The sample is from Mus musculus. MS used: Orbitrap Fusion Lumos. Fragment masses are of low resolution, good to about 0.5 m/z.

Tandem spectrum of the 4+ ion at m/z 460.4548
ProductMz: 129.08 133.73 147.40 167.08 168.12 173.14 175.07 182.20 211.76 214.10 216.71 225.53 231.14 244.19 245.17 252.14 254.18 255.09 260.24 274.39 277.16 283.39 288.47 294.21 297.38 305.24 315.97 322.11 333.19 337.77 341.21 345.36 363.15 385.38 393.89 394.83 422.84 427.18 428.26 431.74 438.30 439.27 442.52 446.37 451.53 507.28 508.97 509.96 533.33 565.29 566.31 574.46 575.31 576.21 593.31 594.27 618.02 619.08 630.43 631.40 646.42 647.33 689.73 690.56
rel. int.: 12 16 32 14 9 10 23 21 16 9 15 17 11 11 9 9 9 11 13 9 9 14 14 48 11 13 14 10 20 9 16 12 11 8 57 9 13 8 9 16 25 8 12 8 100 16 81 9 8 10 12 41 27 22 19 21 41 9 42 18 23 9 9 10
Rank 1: RHS[+79.9663]SGSMDDRPSISAR (leaning); else RHSS[+79.9663]GSMDDRPSISAR (doubtful)
Protein match: Small G protein signaling modulator 1 (Sgsm1, Q8BPQ7)
Protein's organism: Mus musculus
Assigned peaks (first sequence): y8^2 at 451.53; y9^2 at 508.97; y7^2 at 393.89; b2 at 294.21; y6 at 630.43; y10^2 at 574.46; y11^2 at 618.02; y12^2 at 646.42; y1 at 175.07; b6-98 at 594.27; y3 at 333.19; y6 M+1 at 631.40; b5-98 at 507.28; b3-98 or b7-98^2 at 363.15; y5 at 533.33; y4 at 446.37